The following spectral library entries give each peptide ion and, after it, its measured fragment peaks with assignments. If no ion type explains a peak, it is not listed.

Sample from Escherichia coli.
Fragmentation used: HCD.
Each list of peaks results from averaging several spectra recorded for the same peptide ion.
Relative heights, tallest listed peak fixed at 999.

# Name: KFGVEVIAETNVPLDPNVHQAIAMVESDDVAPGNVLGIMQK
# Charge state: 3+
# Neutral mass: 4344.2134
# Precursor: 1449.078
Mass, norm. int., Ion
406.213, 240, y3
432.262, 65, b4
561.305, 92, b5
576.318, 334, y5
632.375, 62, a6
647.327, 73, internal-PNVHQA
660.374, 199, b6
689.403, 201, y6
773.461, 290, b7
788.474, 71, y7
844.495, 157, b8
973.535, 218, b9
1030.547, 68, b19^2
1039.563, 84, y10-NH3
1056.589, 999, y10
1074.584, 110, b10
1085.574, 92, b20-H2O^2
1094.573, 89, b20^2
1127.627, 349, y11
1130.094, 123, b21^2
1186.645, 134, b22^2
1188.628, 157, b11
1222.159, 107, b23^2
1226.696, 161, y12
1269.679, 65, b12-H2O
1270.670, 89, b12-NH3
1337.210, 81, b25^2
1341.724, 144, y13
1358.687, 75, y26-NH3^2
1367.188, 433, y26^2
1456.748, 76, y14
1529.771, 300, y29^2
1543.786, 166, y15
1609.797, 81, b30^2
1612.862, 536, b15
1645.315, 161, b31^2
1672.826, 213, y16
1771.895, 139, y17
1902.945, 127, y18
1923.016, 68, b18
1973.976, 193, y19
2087.059, 81, y20
2158.085, 105, y21
$$$$
Posterior probability: 99%